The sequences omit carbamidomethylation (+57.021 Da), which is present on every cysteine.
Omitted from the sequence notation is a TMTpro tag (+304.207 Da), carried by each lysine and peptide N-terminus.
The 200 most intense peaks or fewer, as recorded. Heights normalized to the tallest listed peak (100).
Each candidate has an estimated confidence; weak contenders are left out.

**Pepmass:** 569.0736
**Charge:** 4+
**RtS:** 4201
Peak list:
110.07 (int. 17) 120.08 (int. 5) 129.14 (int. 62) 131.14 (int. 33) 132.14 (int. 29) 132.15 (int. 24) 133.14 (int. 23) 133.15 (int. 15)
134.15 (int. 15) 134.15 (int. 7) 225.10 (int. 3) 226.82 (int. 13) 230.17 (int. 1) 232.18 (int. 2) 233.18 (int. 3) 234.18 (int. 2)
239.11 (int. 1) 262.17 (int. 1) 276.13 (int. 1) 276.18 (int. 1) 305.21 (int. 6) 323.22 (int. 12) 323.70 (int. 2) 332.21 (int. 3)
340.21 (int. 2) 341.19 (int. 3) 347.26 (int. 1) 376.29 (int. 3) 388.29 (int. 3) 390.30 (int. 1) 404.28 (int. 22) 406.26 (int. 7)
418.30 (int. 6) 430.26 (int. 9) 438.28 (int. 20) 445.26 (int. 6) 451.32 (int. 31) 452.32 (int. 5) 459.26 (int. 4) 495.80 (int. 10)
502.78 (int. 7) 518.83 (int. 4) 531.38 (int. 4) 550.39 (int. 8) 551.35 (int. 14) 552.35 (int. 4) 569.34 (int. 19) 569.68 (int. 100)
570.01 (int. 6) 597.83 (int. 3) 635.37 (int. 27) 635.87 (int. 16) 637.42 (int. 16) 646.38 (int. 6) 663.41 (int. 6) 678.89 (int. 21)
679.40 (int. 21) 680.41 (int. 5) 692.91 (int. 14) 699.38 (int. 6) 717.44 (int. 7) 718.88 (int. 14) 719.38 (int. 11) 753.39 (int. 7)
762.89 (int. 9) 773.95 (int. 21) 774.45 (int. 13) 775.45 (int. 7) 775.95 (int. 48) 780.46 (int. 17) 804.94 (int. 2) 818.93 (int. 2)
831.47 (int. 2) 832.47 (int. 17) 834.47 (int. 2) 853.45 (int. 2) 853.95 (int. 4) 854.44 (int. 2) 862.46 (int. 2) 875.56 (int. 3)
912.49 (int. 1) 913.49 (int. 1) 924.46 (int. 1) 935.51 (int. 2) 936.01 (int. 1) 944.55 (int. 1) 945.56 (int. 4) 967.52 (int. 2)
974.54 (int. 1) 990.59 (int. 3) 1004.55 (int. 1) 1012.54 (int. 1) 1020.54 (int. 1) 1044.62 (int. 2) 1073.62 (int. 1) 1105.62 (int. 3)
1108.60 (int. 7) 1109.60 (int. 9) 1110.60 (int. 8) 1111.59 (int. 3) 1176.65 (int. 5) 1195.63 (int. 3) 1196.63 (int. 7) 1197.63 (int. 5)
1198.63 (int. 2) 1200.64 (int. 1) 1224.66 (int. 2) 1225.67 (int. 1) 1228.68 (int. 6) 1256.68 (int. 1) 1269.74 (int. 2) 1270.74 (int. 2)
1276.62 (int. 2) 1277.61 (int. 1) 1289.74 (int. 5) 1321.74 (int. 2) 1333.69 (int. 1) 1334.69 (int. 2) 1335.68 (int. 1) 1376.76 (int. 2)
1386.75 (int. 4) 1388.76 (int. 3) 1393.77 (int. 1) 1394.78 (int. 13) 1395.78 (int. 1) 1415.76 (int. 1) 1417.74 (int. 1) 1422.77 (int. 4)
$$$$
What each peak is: y1 +K = 451.32, y2 +V = 550.39, y3 +S = 637.42, y6 +D(na)SI = 974.54, y7 +V = 1073.62, y9 +PV = 1269.74, y9(2+) = 635.37, y10(2+) +S = 678.89, y14(2+) = 935.51, b1 +V = 404.28, b2 +F = 551.35, b4 +QT = 780.46, b5(2+) +H = 459.26, b6 +S = 1004.55, b6(2+) = 502.78, b10(2+) = 718.88, b12(2+) +SI = 818.93, b13(2+) +S = 862.46, b11-H2O(2+) = 753.39, b13-H2O(2+) = 853.45, a1 = 376.29, H immonium = 110.07, F immonium = 120.08, intact tag = 305.21, tag reporter = 129.14, tag reporter = 131.14, tag reporter = 132.14, tag reporter = 132.15, tag reporter = 133.14, tag reporter = 133.15, tag reporter = 134.15, tag reporter = 134.15, y1+i = 452.32, b2+i = 552.35, y9(2+)+i = 635.87, b10(2+)+i = 719.38, b13-H2O(2+)+i = 853.95, y14(2+)+i = 936.01, y9+i = 1270.74
Top hit: VFQTHSPVVDSISVK, carrying a sodium ion in place of a proton (+21.982 Da) at an undetermined site
Estimated confidence: very likely
Other possibilities: none

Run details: The proteins had been digested by trypsin. Instrument used: Orbitrap Fusion Lumos.